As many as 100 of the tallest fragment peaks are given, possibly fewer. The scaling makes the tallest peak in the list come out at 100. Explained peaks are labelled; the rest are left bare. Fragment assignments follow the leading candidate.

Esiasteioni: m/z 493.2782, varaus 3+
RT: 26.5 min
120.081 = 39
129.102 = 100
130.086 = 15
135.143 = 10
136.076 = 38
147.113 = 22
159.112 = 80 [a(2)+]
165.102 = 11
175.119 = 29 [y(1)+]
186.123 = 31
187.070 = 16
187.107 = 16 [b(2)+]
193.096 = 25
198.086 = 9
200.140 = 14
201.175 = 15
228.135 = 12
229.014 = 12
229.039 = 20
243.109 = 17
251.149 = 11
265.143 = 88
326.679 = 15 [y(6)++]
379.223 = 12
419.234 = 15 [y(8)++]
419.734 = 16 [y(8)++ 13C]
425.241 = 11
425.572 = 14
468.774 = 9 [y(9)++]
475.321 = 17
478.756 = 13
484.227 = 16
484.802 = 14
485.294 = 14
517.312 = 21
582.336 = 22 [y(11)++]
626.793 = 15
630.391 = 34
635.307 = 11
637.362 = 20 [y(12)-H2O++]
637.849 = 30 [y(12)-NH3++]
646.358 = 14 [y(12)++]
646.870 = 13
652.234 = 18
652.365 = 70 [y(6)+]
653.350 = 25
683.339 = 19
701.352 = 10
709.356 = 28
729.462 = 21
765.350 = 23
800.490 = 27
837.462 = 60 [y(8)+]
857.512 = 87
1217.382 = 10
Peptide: SVQNLVGKPSHGVR (prob. 0.90)
Modifications: none
Mass error: -2.3 ppm
Matched intensity: 29%
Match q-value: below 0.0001
Protein match: Leucine-rich repeat-containing protein 7 (LRRC7, Q96NW7)
Position in protein: 582-595
Taxon: Homo sapiens
Order not shown by the fragments: S1-V2, N4-L5, G7-K8, P9-V13

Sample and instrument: Source species: Homo sapiens. Recorded for this sample: material: frontal cortex; clinical group: Alzheimer's disease. Digestion: trypsin. Spectra were acquired by HCD fragmentation; the instrument was Orbitrap Eclipse.